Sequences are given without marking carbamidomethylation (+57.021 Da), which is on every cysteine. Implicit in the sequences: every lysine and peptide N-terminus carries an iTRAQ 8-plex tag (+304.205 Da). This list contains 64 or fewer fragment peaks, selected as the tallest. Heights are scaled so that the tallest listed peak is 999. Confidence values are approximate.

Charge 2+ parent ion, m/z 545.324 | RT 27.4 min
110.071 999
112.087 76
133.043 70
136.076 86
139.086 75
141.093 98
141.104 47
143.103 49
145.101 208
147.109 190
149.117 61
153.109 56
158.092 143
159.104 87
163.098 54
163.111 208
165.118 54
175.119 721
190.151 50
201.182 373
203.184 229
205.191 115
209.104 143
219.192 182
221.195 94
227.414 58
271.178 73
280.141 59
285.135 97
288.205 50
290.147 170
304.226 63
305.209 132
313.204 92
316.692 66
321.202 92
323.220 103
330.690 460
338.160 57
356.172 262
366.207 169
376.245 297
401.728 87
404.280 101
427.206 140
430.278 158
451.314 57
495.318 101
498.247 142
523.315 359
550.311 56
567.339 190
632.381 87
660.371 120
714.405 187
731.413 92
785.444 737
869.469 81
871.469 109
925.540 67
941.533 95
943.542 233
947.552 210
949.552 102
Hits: {"AFHAALR": "99%"}
Chemical formula: C43[13C]7H80N15[15N]O11
Matched intensity: 43%
Bonds covered: 6 of 6
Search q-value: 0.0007
Protein: Actin-related protein 2/3 complex subunit 5 (ARPC5L, A0A8C2R5N9)
Species: Capra hircus
Order not fixed by the main ion series: none
Explained peaks: 110.071 immonium H; 175.119 y1+; 523.315 b2+; 376.245 b1+; 356.172 int(FHA); 567.339 y5+; 714.405 y6+; 366.207 b4++; 430.278 y4+; 158.092 y1-NH3+; 427.206 int(FHAA); 660.371 b3+; 495.318 a2+; 731.413 b4+; 632.381 a3+; 401.728 b5++; 112.087 immonium R-NH3; 271.178 y2-NH3+; 280.141 int(HAA); 550.311 y5-NH3+; 288.205 y2+

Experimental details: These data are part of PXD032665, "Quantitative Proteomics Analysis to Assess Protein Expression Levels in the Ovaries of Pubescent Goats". Taxonomy: Capra hircus. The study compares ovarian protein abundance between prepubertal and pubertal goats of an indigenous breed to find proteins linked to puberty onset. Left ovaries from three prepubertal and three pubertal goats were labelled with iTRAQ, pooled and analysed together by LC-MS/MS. Sample conditions: strain: Anhui white goat; material: ovary; itraq mix: prepubertal and pubertal ovaries. The peptides result from digestion with trypsin. The mass spectrometer was Q Exactive HF.